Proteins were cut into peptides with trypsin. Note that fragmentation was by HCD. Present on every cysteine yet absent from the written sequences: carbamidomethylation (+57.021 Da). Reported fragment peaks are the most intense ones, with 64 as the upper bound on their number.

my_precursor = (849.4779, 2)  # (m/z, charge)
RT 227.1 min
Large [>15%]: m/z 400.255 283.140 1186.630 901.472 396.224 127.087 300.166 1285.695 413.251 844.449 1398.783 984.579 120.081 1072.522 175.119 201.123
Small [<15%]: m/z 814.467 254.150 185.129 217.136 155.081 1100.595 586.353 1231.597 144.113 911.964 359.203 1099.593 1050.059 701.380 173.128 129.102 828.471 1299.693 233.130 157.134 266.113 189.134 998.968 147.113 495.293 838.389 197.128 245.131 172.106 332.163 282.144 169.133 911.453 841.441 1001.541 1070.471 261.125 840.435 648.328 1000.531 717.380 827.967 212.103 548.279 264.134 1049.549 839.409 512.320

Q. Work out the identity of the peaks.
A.
ion	m/z
y1	147.113
y4	400.255
y6	586.353
y7	701.380
y8	814.467
y10	984.579
y11	1099.593
y12	1186.630
y13	1285.695
y14	1398.783
b1	172.106
b2	300.166
b3	413.251
b4	512.320
y1-H2O	129.102
b2-NH3	283.140
b3-NH3	396.224
b4-NH3	495.293
b10-NH3(2+)	548.279
a1	144.113
int. PG-CO	127.087
int. PG	155.081
int. VP-CO	169.133
int. VP	197.128
int. VPG	254.150
y11 13C	1100.595

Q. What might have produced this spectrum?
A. [+43.0058]-KQLVSDGLLDSVPGVK - 99%